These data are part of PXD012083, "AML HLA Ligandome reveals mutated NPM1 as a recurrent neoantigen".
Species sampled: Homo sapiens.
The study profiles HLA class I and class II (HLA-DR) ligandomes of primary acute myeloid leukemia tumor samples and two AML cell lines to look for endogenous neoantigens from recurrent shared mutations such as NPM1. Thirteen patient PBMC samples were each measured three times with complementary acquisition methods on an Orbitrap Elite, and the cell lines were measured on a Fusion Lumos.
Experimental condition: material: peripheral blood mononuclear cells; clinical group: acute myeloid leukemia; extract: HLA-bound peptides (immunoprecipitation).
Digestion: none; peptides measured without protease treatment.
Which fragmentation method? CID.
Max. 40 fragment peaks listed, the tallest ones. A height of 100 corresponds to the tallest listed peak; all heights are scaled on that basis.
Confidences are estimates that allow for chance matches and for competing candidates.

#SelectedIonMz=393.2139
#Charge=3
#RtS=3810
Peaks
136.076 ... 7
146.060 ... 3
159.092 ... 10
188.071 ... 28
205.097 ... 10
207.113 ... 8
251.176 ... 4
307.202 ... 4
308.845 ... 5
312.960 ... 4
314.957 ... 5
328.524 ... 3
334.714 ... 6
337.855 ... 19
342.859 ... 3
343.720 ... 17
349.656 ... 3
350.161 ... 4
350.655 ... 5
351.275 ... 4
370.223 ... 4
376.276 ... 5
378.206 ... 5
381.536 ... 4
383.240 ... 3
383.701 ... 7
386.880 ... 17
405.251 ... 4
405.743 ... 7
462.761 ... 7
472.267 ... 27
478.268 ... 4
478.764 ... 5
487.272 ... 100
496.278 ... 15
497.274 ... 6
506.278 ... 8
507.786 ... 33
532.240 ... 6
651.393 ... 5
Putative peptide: YAKRAFVHW (0.90)
Molecular formula: C58H80N16O11 | Precursor error: +0.5 ppm | Cleavages seen: 3 of 8 | Neutral mass: 1176.620 Da
Assigned peaks: 136.076 = imm(Y), 159.092 = imm(W), 205.097 = y1, 207.113 = a2, 472.267 = y7²⁺, 478.268 = b8-H2O²⁺, 478.764 = b8-NH3²⁺, 487.272 = b8²⁺, 507.786 = y8²⁺